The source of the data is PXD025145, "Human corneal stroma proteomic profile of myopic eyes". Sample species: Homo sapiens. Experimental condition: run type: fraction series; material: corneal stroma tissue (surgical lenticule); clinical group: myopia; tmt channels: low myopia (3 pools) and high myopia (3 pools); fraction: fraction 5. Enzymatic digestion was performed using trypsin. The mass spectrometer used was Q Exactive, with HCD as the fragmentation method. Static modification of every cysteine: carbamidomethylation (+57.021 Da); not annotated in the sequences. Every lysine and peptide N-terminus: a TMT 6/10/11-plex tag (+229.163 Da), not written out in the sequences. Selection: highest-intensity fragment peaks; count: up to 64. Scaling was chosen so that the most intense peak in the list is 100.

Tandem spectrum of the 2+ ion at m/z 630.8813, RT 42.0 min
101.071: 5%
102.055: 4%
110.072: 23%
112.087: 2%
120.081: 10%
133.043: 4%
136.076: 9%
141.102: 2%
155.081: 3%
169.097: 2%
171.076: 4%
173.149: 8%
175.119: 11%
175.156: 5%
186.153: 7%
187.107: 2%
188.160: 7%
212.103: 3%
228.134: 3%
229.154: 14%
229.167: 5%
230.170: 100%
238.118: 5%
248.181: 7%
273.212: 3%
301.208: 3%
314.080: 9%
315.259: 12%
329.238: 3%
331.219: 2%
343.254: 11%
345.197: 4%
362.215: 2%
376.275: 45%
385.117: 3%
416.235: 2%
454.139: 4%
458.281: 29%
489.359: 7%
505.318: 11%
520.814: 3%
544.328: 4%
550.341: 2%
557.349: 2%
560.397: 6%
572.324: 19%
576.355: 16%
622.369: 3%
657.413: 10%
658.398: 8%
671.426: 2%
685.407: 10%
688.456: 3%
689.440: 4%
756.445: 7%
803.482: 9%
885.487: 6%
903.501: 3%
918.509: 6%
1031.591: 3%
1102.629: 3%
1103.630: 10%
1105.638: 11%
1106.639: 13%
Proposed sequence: LDNIAEK - near certain
Modifications: only the fixed ones | Elemental formula: C50[13C]8H99N11[15N]2O17 | Mass error: -0.8 ppm | Matched intensity: 55% | Organism: Homo sapiens | Observed mass: 1259.748 Da | Termini: one end was not made by the enzyme
Fragment matches:
102.055 imm. E
230.170 cleaved tag
315.259 a(1)
343.254 b(1)
376.275 y(1)
458.281 b(2)
505.318 y(2)
544.328 a(3)
572.324 b(3)
576.355 y(3)
622.369 p-NH3 2+
657.413 a(4)
671.426 y(4)-H2O
685.407 b(4)
689.440 y(4)
756.445 b(5)
803.482 y(5)
885.487 b(6)
918.509 y(6)